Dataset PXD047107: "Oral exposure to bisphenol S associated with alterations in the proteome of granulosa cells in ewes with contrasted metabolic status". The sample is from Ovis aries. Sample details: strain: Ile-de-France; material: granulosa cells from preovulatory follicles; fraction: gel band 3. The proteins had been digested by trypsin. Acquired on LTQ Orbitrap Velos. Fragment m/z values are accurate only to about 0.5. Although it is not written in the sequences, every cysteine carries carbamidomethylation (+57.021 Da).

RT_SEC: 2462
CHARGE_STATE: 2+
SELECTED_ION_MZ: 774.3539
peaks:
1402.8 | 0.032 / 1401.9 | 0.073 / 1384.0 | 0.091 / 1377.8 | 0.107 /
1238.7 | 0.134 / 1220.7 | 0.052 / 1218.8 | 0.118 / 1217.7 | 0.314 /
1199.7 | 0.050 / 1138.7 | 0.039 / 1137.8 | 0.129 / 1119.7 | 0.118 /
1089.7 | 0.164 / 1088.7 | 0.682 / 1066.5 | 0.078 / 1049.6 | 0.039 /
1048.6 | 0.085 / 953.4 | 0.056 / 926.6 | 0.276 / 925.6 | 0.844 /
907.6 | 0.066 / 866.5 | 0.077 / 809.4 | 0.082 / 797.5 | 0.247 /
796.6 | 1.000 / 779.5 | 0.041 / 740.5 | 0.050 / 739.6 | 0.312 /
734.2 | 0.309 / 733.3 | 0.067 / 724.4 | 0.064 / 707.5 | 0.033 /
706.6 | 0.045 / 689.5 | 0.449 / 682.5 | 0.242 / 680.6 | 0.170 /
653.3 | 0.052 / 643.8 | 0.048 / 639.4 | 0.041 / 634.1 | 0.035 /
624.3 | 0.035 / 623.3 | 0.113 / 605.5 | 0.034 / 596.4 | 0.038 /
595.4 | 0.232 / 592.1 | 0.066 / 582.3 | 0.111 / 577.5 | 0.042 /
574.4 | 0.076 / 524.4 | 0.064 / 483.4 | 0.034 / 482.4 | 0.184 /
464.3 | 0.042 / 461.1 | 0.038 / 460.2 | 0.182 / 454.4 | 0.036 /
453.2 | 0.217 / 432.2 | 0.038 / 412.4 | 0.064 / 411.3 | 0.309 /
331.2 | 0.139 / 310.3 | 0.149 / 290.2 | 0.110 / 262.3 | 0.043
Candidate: AVCEYEGGSLATYK
Confidence in the match: very strong
Other contenders: -
Modified residues: only the fixed ones; Chemical formula: C67H102N16O24S; Calculated mass: 1546.6974 Da; Matched intensity: 83%; Cleavages seen: 11 of 13; Observed mass: 1546.693 Da
Peak annotations: 310.3 y2; 331.2 b3; 411.3 y3; 412.4 y3 isotope; 460.2 b4; 461.1 b4 isotope; 464.3 y4-H2O; 482.4 y4; 483.4 y4 isotope; 577.5 y5-H2O; 595.4 y5; 596.4 y5 isotope; 605.5 b5-H2O; 623.3 b5; 624.3 b5 isotope; 680.6 y12-H2O++; 682.5 y6; 689.5 y12++; 724.4 a6; 739.6 y7; 740.5 y7 isotope; 779.5 y8-NH3; 796.6 y8; 797.5 y8 isotope; 809.4 b7; 866.5 b8; 907.6 y9-H2O; 925.6 y9; 926.6 y9 isotope; 953.4 b9; 1048.6 b10-H2O; 1066.5 b10; 1088.7 y10; 1089.7 y10 isotope; 1119.7 b11-H2O; 1137.8 b11; 1138.7 b11 isotope; 1199.7 y11-H2O; 1217.7 y11; 1218.8 y11 isotope; 1220.7 b12-H2O; 1238.7 b12; 1377.8 y12